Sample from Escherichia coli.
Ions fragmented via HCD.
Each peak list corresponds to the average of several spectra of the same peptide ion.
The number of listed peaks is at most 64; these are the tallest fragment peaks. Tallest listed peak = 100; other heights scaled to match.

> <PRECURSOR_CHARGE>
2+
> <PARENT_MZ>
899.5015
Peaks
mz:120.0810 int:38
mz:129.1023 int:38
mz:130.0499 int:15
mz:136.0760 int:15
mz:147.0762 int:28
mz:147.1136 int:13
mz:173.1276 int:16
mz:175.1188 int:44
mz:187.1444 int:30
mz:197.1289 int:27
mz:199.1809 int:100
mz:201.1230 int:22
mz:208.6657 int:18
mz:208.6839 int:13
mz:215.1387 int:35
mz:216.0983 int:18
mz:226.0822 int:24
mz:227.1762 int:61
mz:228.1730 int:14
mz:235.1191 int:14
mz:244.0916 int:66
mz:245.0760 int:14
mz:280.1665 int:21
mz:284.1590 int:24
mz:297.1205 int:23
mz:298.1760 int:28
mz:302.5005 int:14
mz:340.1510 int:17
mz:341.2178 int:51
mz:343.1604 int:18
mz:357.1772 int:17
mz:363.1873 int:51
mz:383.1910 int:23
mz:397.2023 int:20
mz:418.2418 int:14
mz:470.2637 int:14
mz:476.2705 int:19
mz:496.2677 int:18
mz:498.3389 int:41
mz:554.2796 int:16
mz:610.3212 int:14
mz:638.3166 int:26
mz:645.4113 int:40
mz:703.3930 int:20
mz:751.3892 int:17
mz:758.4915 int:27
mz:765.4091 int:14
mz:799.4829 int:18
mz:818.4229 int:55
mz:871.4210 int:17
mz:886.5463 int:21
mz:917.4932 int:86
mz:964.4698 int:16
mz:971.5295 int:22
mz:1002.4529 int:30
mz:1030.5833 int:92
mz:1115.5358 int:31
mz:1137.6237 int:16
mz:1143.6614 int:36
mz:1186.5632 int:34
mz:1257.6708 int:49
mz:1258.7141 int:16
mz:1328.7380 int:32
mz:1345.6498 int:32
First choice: LINEANLIVDNLITDK (99%)
Mods: none
Monoisotopic mass: 1796.9884 Da
Explained intensity: 40%
Bonds covered: 11 of 15
Species: Escherichia coli
Stretches of unproven order: A5-N6, N11-L12, T14-D15
Interpreted peaks: {"147.11": "y(1)+", "363.19": "y(3)+", "476.27": "y(4)+", "703.39": "y(6)+", "818.42": "y(7)+", "917.49": "y(8)+", "1030.58": "y(9)+", "1143.66": "y(10)+", "1328.74": "y(12)+", "227.18": "b(2)+", "341.22": "b(3)+", "470.26": "b(4)+", "129.10": "y(1)-H2O+", "638.32": "b(6)-NH3+", "751.39": "b(7)-NH3+", "199.18": "a(2)+", "343.16": "int. DNL", "357.18": "int. INE"}